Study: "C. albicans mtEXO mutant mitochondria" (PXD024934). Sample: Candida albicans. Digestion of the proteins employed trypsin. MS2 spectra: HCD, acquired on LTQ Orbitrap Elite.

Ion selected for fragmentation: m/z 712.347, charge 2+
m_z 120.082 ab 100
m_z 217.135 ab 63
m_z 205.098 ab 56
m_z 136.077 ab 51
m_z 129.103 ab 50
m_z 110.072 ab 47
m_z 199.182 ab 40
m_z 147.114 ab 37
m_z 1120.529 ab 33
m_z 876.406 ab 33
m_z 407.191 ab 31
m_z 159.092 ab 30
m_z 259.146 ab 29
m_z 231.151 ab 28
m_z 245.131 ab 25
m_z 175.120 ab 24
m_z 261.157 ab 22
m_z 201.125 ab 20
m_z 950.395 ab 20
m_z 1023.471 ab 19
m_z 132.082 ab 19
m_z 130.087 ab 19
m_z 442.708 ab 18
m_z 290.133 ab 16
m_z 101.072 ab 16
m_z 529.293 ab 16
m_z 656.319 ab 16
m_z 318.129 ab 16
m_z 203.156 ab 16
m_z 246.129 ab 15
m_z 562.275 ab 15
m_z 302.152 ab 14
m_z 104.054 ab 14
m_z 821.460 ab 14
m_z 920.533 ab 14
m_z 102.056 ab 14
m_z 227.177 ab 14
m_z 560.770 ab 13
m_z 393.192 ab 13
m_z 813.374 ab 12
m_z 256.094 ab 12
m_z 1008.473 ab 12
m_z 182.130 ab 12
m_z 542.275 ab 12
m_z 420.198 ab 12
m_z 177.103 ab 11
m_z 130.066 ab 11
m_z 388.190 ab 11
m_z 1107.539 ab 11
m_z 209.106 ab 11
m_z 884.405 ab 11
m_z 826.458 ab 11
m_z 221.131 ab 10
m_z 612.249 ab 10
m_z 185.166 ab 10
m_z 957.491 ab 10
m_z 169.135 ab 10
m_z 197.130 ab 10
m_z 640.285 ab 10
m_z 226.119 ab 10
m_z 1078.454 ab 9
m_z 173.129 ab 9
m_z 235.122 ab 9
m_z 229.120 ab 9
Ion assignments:
542.275	y5
656.319	y7
876.406	y9
1023.471	y10
1120.529	y11
560.770	y11++
205.098	b2
177.103	a2
302.152	int. PFG
110.072	Imm-H
120.082	Imm-F
136.077	Imm-Y
Assignment: FGVPFGYGGPHAAF, probable, 90%
Explained intensity: 31%
Cleavages seen: 6 of 13
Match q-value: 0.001
Species: Candida albicans
Neutral mass: 1422.679 Da
Specificity: one end was not made by the enzyme